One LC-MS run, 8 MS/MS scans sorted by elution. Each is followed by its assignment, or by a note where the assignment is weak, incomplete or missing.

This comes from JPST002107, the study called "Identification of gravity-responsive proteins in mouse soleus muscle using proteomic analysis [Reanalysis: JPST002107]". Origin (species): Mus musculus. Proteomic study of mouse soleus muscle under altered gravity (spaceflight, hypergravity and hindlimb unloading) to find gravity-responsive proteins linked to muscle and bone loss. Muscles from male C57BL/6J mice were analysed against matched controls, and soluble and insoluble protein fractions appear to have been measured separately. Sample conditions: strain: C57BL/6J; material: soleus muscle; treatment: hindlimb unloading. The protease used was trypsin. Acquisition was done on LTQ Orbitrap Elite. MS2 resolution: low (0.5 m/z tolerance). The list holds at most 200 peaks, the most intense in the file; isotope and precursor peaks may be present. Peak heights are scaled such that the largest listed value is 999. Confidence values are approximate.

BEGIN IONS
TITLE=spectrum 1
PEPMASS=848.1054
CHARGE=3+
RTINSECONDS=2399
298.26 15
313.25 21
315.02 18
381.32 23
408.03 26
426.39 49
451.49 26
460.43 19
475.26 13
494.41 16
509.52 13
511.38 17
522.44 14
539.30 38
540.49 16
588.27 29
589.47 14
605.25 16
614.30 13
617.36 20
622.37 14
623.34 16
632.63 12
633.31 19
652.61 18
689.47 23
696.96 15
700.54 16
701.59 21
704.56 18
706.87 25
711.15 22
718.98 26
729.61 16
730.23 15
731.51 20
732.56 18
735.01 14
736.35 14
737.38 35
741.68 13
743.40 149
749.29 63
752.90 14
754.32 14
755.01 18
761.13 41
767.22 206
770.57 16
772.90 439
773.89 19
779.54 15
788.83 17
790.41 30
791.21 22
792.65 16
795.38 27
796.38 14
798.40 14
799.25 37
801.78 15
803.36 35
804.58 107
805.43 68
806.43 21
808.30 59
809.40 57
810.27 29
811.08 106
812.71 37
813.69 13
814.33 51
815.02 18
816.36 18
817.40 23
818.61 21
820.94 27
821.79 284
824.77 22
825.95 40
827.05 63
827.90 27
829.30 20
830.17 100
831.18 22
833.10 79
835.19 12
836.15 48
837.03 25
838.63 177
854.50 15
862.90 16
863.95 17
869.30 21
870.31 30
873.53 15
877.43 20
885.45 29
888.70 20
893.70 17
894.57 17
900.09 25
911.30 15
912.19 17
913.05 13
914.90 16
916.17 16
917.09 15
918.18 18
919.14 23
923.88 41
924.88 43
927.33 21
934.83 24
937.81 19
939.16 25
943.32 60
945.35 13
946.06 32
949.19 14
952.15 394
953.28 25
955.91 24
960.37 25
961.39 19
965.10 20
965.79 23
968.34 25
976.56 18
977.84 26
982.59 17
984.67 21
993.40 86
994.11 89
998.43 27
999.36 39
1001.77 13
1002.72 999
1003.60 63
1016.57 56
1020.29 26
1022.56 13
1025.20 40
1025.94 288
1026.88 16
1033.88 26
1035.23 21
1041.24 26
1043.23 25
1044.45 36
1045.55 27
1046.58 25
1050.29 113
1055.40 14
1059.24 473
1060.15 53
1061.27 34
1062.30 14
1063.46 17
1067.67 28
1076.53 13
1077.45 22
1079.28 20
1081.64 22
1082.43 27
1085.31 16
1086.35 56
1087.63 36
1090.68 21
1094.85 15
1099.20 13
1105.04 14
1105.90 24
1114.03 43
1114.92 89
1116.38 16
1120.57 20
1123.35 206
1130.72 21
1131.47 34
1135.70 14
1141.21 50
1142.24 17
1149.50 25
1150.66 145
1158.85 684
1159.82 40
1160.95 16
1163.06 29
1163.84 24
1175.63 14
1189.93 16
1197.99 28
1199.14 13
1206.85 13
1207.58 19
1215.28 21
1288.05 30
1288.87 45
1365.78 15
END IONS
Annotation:
689.47	y6+
804.58	y7+ +D
952.15	y17++
1002.72	y18++ +T
1059.24	y19++ +I
1123.35	y20++ +Q
1158.85	y21++ +A
772.90	y21+++
426.39	b4+
993.40	y18-H2O++
1050.29	y19-H2O++
1025.94	b19-H2O++
743.40	y20-H2O+++ or y20-NH3+++
805.43	y7+ M+1
Peptide: ILAQITGTEHLTESEN(+0.98)DNTKKAK
Assignment confidence: likely
Other candidates: ILAQITGTEHLTESENDN(+0.98)TKKAK - unlikely
Localization is not certain.

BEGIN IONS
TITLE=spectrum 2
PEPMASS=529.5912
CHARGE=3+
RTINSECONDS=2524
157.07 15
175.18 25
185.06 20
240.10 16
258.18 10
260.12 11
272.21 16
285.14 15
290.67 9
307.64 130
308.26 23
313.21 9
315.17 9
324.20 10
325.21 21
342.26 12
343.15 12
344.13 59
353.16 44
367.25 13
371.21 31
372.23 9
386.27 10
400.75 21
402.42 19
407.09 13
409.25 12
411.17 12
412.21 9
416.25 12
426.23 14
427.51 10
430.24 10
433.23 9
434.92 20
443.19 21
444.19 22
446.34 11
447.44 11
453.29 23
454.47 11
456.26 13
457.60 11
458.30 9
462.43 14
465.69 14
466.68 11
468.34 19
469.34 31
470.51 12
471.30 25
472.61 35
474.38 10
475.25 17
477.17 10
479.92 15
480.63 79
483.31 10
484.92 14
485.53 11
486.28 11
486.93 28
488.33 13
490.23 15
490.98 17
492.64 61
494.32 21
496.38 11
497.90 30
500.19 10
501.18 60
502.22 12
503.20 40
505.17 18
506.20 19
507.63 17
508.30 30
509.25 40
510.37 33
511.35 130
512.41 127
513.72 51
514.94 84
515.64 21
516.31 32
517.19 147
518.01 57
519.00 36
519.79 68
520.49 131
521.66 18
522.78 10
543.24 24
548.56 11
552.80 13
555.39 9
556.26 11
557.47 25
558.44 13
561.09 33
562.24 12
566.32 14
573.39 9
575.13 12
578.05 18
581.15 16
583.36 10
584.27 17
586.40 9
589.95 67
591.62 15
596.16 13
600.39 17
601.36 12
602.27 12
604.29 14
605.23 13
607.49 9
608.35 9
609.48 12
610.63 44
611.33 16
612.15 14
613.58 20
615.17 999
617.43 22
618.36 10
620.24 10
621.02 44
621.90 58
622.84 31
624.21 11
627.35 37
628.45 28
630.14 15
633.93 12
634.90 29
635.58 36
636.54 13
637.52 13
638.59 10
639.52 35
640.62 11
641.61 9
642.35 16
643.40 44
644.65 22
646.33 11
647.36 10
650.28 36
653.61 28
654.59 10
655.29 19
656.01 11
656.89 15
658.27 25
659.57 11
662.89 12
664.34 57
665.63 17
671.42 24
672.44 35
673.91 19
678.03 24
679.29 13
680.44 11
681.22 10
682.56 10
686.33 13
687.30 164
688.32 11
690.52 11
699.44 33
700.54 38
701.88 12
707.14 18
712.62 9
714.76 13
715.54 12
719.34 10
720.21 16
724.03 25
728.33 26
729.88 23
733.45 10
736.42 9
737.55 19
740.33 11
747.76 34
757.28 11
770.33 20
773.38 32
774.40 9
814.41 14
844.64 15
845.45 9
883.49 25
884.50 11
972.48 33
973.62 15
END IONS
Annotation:
175.18	y1+ +R
471.30	y4+ +QPA
307.64	y6++ +AA
615.17	b5+
Peptide: REEEAAEASAAQPAR with an M+1 precursor
Assignment confidence: unlikely
Other candidates: PSSSRREEPAGEER - unlikely
More than one peptide fits the precursor and some of the fragments.

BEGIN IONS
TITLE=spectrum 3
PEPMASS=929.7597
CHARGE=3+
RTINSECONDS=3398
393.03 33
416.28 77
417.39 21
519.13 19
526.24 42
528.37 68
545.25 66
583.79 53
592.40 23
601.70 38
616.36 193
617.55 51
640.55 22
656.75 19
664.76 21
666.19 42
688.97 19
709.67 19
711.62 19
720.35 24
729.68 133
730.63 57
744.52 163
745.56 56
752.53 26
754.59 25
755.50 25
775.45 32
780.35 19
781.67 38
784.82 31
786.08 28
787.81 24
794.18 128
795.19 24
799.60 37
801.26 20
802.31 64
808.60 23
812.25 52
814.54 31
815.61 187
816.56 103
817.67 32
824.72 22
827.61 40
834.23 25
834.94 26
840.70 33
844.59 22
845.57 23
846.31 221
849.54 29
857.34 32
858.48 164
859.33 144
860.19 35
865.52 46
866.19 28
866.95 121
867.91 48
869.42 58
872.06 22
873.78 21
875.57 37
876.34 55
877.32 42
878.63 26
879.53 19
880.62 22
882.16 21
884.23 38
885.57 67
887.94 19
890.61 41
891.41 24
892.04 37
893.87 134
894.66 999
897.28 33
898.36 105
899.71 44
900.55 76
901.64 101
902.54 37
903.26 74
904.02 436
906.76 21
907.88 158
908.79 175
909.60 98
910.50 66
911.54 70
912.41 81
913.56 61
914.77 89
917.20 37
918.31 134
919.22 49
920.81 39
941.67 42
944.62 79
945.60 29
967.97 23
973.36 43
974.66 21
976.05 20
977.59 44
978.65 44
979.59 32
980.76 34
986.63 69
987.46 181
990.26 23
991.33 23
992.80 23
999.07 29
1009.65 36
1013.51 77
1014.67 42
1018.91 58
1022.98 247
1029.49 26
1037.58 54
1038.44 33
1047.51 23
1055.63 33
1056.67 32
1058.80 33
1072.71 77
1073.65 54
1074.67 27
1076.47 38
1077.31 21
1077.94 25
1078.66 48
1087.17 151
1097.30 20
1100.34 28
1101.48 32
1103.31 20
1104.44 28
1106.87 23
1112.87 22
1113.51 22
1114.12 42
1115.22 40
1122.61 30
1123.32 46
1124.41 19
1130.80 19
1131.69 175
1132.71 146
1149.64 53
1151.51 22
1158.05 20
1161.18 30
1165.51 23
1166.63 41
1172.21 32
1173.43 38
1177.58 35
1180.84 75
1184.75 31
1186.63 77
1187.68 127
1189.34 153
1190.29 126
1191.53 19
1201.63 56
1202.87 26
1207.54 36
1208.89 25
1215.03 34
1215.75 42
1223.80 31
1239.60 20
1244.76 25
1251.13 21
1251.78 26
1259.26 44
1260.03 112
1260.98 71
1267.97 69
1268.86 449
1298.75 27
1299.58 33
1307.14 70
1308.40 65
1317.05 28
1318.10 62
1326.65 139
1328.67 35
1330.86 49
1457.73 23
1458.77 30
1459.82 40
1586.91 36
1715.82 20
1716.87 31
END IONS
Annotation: -
Peptide: unidentified

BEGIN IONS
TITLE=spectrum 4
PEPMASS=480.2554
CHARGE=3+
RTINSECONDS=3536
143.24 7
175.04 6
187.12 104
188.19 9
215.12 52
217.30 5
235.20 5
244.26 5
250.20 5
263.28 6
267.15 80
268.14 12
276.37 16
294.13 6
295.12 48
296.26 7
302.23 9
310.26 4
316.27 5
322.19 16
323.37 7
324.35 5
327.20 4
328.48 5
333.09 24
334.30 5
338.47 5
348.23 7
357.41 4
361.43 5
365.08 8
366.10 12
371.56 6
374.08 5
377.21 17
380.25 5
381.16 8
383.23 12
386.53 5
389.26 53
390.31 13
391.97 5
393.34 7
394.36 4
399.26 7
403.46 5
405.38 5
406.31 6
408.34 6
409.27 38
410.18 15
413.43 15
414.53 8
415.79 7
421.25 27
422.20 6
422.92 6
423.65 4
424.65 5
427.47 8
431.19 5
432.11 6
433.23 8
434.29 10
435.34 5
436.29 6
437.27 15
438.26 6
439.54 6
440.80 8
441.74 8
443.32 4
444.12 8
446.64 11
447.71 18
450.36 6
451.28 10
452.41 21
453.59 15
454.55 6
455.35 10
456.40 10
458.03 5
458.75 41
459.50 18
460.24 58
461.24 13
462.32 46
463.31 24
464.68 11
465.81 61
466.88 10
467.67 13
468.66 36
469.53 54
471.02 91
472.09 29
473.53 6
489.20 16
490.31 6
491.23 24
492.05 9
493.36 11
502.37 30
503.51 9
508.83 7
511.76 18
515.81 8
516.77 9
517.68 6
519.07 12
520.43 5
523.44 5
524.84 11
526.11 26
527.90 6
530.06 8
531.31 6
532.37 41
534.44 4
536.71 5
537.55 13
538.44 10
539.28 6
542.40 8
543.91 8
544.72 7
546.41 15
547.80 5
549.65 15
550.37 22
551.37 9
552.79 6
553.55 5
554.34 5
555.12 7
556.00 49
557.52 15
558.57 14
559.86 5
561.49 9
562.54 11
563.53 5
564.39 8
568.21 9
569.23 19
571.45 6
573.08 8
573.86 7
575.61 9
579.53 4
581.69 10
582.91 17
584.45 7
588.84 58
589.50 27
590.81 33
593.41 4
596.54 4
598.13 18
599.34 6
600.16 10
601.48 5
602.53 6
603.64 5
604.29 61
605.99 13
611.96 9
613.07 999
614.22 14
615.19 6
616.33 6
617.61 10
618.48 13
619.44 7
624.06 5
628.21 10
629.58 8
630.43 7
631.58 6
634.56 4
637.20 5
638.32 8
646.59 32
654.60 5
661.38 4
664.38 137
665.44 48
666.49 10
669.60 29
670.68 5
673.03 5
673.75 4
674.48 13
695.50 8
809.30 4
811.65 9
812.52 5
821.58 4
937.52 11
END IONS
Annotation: -
Peptide: unidentified

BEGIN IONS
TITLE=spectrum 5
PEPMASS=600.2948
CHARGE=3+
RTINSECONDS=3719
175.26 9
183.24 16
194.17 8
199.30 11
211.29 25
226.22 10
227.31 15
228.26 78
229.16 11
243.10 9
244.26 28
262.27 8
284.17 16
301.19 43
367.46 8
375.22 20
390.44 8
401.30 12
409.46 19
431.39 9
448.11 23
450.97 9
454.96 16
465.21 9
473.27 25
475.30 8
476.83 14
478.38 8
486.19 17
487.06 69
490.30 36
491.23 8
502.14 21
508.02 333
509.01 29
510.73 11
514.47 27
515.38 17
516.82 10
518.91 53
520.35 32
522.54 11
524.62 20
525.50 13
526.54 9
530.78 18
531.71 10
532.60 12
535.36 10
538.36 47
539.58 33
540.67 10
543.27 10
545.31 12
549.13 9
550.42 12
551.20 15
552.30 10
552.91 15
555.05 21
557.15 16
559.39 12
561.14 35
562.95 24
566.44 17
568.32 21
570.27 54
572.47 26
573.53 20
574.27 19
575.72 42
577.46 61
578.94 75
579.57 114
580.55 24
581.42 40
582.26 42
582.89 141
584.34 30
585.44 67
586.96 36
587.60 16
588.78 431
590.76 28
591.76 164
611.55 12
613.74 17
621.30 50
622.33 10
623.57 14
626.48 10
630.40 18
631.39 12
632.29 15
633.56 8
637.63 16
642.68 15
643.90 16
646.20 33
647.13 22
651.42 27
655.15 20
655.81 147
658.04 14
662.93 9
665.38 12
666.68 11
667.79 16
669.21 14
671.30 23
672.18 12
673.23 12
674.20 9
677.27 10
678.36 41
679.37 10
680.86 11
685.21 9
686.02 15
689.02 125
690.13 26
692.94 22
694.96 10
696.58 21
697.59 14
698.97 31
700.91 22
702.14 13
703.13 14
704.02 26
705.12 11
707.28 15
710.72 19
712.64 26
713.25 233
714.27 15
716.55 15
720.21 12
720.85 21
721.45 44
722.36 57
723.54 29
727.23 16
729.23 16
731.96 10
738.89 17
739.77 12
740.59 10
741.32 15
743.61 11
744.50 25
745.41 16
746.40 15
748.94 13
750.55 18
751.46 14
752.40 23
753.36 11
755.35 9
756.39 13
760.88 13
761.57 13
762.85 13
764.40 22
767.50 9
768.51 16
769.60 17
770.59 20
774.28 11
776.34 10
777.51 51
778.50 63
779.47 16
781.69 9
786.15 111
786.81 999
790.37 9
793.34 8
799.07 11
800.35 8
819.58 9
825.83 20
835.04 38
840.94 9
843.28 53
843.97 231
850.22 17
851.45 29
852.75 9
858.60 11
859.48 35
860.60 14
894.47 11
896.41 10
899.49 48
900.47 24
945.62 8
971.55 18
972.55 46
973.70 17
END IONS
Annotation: -
Peptide: unassigned

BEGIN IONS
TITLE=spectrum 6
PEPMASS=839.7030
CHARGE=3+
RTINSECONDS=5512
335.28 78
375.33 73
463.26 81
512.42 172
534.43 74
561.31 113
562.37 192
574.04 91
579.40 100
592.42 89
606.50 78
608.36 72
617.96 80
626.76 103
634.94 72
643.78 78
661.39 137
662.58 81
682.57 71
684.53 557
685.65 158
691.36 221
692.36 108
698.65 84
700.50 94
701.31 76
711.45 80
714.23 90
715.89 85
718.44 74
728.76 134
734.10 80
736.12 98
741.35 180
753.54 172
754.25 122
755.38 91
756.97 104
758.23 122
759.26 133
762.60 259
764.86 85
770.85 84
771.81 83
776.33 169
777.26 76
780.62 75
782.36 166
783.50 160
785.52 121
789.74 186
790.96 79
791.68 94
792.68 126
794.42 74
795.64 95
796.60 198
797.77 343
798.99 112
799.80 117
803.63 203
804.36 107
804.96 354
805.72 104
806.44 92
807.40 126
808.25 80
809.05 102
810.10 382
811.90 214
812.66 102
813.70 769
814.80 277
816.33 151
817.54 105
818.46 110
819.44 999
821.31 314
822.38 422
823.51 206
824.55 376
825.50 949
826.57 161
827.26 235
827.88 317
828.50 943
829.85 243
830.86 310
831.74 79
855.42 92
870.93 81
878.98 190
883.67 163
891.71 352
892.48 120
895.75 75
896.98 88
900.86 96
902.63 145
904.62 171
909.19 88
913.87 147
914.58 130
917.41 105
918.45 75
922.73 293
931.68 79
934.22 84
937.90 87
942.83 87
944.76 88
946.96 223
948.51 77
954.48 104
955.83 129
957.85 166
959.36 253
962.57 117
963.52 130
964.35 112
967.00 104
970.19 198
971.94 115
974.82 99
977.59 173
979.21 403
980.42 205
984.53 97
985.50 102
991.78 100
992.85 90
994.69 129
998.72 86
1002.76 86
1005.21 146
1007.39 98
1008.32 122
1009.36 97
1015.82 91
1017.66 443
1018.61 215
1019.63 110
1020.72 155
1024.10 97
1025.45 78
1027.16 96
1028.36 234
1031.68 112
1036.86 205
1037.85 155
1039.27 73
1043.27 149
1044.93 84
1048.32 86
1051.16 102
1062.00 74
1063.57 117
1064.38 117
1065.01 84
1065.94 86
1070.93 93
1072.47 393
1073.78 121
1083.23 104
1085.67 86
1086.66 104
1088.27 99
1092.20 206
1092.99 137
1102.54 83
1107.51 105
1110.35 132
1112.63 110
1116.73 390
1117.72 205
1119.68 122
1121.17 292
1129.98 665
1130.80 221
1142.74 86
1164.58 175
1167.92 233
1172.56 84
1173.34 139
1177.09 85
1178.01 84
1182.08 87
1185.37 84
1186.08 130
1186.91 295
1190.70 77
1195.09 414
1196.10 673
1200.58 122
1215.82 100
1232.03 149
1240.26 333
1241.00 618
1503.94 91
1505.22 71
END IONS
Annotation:
335.28	y2+ +C(+57.02)R
691.36	y5+ +VQE
643.78	y10++
979.21	y16++
1072.47	y18++ +AD
1195.09	y20++ +MD
375.33	b3+ +KMD
561.31	b5+ +AD
813.70	b14++
963.52	b17++ +EAV
1092.20	b19++ +QE
634.94	y10-H2O++
804.96	b14-H2O++
692.36	y5+ M+1
Peptide: KMDADLSQLQTEVEEAVQEC(+57.02)R and a calcium ion in place of two protons (+37.947 Da), position not fixed by the fragments
Assignment confidence: probable

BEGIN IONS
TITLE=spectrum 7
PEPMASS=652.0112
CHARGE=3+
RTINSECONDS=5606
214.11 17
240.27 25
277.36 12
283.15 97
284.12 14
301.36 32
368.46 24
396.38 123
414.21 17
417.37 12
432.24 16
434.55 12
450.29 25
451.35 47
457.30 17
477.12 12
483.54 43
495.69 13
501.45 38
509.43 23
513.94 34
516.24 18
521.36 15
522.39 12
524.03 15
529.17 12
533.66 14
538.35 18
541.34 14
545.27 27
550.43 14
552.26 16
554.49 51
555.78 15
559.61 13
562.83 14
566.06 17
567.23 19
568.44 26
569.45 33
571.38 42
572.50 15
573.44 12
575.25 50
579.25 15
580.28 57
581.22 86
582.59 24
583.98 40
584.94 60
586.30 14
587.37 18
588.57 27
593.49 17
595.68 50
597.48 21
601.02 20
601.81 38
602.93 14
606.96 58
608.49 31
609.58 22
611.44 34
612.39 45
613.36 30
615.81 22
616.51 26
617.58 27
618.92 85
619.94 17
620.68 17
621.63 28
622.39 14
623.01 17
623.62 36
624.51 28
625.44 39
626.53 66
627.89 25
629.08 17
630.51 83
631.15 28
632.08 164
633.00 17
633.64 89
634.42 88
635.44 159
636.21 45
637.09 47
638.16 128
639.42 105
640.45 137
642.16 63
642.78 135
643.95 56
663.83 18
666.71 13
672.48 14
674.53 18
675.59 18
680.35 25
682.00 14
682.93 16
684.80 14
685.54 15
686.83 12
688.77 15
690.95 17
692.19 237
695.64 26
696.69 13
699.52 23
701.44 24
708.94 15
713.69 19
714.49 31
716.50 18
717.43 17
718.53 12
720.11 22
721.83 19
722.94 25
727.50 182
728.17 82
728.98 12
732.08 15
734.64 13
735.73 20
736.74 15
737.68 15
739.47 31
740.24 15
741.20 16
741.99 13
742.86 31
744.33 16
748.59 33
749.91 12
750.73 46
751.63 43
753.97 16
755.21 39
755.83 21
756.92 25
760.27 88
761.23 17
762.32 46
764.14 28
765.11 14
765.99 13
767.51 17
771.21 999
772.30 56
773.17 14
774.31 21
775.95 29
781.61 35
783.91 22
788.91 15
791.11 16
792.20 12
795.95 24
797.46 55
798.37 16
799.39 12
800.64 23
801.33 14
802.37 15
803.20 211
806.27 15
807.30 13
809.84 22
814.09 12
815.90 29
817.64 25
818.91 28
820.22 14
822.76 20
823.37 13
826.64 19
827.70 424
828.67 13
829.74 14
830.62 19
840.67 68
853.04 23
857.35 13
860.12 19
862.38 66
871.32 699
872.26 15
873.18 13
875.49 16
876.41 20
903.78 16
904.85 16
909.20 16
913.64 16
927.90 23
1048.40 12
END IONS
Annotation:
635.44	y10++
692.19	y11++ +L
727.50	y12++ +A
771.21	y13++ +S
827.70	y14++ +L
871.32	y15++ +S
581.22	y15+++
618.92	y16+++ +L
283.15	b3-H2O+
Peptide: (+43.01)-GLSLSALQDLC(+57.02)RELHAK
Assignment confidence: probable

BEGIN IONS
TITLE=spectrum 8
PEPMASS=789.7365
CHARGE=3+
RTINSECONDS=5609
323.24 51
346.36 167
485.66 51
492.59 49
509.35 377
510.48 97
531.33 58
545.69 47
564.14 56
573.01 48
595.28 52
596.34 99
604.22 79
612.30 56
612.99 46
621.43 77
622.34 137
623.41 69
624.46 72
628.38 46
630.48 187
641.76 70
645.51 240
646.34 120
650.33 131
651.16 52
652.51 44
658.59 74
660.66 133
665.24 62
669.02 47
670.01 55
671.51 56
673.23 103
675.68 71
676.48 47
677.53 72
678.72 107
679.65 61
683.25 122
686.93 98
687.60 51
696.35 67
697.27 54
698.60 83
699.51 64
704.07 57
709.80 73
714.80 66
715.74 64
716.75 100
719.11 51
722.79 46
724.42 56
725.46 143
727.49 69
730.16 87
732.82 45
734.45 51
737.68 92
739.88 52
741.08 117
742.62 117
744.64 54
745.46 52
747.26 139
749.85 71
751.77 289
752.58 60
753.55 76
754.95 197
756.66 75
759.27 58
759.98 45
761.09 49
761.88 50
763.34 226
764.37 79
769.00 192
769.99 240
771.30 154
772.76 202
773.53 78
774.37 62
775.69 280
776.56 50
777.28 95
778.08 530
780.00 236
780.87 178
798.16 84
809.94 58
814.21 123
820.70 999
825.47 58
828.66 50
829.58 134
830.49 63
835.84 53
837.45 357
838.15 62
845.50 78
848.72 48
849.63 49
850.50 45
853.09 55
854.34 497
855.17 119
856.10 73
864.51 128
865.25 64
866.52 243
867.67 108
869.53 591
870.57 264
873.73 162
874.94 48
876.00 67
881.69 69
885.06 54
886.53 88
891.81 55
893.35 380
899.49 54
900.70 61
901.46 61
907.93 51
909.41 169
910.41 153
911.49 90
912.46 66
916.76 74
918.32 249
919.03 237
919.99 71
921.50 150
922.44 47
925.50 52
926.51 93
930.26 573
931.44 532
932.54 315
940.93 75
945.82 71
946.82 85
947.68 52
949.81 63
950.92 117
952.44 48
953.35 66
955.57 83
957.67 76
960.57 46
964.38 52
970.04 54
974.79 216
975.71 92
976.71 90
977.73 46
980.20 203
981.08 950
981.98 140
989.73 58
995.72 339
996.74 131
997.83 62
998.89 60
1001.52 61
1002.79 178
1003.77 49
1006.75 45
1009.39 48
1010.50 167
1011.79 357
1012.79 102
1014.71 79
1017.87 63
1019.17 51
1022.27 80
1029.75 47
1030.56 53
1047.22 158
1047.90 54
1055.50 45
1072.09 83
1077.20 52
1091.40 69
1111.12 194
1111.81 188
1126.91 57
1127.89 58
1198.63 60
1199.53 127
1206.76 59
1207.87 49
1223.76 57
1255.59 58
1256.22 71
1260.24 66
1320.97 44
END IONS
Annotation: -
Peptide: no reliable match